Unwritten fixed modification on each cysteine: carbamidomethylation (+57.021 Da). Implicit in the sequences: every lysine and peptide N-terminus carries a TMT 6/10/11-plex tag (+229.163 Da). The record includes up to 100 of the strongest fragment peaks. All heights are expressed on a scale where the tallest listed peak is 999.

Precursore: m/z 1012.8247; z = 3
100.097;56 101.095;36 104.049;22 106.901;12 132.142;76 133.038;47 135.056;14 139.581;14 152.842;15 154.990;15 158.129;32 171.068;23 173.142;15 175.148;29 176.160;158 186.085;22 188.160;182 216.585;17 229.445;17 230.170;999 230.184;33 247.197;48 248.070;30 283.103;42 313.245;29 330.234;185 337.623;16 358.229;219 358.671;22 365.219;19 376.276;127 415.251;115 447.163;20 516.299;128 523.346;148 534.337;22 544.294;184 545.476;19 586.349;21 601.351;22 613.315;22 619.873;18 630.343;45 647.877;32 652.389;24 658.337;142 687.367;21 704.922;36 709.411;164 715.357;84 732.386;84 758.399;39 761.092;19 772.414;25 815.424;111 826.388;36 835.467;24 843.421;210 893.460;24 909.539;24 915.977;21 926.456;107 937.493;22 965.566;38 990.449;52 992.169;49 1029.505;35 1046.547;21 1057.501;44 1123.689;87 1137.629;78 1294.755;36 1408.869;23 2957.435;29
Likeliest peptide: QGENGQM[Oxidation]MSCTCLGNGKGEFK
Probability: 95%
Theoretical neutral mass: 3035.4542 Da; Precursor mass error: -0.6 ppm; Matched intensity: 66%; Source protein: Fibronectin (FN1, P02751); Protein's organism: Homo sapiens; Observed mass: 3035.452 Da
Peak assignments: 376.276: y(1); 523.346: y(2); 652.389: y(3); 709.411: y(4); 1123.689: y(6); 1294.755: y(8); 647.877: y(8)^2; 358.229: b(1); 415.251: b(2); 544.294: b(3); 658.337: b(4); 715.357: b(5); 843.421: b(6); 990.449: b(7); 826.388: b(6)-17; 926.456: b(7)-64; 1057.501: b(8)-64; 330.234: a(1); 516.299: a(3); 630.343: a(4); 687.367: a(5); 815.424: a(6); 447.163: NGQM[Oxidation] internal; 586.349: GNGK internal; 601.351: GKGE internal; 230.170: whole tag

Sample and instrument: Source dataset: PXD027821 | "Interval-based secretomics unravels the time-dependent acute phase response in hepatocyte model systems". Organism(s): Homo sapiens. The study measures time-resolved protein secretion of the hepatocyte cell lines HepG2 and HepaRG after acute-phase stimulation with IL1b or IL6, using short serum-free collection windows over several days. It also tests ADAM and matrix metalloprotease inhibitors, such as TAPI-0, for their effect on cell surface shedding. Samples were multiplexed with TMT labels. Sample details: material: secretome (cell culture supernatant). Peptides were generated by digestion with trypsin. Mass spectrometer used: Q Exactive.